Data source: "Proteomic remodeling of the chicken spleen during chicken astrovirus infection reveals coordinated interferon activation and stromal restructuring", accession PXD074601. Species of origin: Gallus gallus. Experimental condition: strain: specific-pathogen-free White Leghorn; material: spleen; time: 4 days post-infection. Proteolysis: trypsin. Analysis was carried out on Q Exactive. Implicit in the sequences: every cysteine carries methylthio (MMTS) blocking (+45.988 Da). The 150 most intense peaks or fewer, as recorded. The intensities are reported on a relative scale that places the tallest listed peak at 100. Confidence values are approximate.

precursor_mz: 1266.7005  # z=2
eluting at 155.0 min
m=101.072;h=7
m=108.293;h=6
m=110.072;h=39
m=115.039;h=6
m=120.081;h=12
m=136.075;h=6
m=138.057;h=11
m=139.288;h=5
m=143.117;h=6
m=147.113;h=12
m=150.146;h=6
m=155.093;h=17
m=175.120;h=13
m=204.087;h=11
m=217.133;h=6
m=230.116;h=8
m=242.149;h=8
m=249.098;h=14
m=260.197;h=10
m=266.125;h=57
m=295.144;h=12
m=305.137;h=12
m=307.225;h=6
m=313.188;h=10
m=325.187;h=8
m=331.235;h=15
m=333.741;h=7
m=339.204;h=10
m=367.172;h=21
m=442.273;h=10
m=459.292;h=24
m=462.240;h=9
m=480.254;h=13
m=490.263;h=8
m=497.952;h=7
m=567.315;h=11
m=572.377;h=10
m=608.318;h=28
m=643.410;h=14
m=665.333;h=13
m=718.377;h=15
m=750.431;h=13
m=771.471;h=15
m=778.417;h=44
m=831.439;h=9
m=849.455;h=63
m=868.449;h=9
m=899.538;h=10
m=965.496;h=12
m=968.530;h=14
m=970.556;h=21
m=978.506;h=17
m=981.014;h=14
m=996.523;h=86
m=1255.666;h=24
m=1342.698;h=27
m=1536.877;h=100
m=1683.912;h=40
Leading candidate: HQTLQGLAFPLQLDAQQAIQALK
Confidence: near certain, 99%
Modified residues: none
Theoretical neutral mass: 2531.3860 Da
Bonds covered: 17 of 22
Taxon: Gallus gallus
Precursor neutral mass: 2531.386 Da
Order not shown by the fragments: H1-Q2, P10-D14
Annotation: 147.11 -> y1 | 260.20 -> y2 | 331.24 -> y3 | 459.29 -> y4 | 572.38 -> y5 | 643.41 -> y6 | 771.47 -> y7 | 899.54 -> y8 | 970.56 -> y9 | 1536.88 -> y14 | 1683.91 -> y15 | 266.13 -> b2 | 367.17 -> b3 | 480.25 -> b4 | 608.32 -> b5 | 665.33 -> b6 | 778.42 -> b7 | 849.46 -> b8 | 996.52 -> b9 | 981.01 -> b18++ | 442.27 -> y4-NH3 | 249.10 -> b2-NH3 | 462.24 -> b4-H2O | 831.44 -> b8-H2O | 978.51 -> b9-H2O | 968.53 -> a9 | 242.15 -> int. LQ | 313.19 -> int. QAI | 339.20 -> int. PLQ | 567.32 -> int. PLQLD | 101.07 -> Q immonium | 110.07 -> H immonium | 120.08 -> F immonium